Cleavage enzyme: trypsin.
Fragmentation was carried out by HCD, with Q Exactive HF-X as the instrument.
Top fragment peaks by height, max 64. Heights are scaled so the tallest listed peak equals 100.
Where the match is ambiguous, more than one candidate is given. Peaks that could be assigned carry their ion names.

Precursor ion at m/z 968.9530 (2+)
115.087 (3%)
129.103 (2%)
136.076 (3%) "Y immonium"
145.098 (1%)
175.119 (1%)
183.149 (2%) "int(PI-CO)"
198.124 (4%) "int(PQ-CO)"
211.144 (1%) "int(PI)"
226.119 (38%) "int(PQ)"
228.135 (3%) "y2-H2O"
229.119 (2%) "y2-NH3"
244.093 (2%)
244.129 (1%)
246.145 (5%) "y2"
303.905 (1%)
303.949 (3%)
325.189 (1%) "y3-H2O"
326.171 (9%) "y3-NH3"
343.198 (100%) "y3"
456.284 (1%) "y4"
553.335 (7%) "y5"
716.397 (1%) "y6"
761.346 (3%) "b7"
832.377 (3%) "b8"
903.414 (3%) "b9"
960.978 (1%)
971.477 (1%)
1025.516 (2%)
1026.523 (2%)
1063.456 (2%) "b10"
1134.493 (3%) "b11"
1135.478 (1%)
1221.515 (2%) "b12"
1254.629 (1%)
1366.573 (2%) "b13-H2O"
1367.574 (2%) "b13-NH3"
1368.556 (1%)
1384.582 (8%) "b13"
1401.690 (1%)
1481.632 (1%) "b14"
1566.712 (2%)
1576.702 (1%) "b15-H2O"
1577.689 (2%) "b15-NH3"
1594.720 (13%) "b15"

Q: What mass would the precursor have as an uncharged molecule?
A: A neutral mass of 1935.891 Da follows from (m/z − 1.00728) × 2.

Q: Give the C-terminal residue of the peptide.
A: Residue: valine (V).

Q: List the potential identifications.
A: GKNMC(cam)GLAAC(cam)ASYPIPQV (90%)

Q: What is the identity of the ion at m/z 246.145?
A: At m/z 246.145: y2, corresponding to the last 2 residues (QV), charge 1+.